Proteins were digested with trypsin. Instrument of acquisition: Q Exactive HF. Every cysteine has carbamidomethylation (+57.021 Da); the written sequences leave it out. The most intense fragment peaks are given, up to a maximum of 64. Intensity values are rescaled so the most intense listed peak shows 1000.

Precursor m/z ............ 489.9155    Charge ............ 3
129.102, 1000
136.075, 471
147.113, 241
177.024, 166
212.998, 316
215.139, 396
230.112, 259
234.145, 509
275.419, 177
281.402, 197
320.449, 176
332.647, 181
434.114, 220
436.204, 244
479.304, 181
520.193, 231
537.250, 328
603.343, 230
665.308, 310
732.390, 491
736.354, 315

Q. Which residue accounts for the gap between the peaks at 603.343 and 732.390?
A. The residue matching the gap of 129.047 is glutamate (E), residue mass 129.043.

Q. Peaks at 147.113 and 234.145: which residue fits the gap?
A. The residue mass of serine (S) is 87.032, which matches the gap of 87.032.

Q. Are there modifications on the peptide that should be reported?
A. No, none.

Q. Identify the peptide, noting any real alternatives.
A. KPITYEAGATSDSK (prob. 0.99)

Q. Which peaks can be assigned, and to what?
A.
  129.10 y1-H2O
  136.08 immonium Y
  147.11 y1
  215.14 int. IT
  230.11 int. GAT
  234.15 y2
  436.20 y4
  537.25 y5
  603.34 b5
  665.31 y7
  732.39 b6
  736.35 y8

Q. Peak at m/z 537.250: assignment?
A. The identity of the m/z 537.250 peak is y5: the last 5 residues (TSDSK), charge 1+.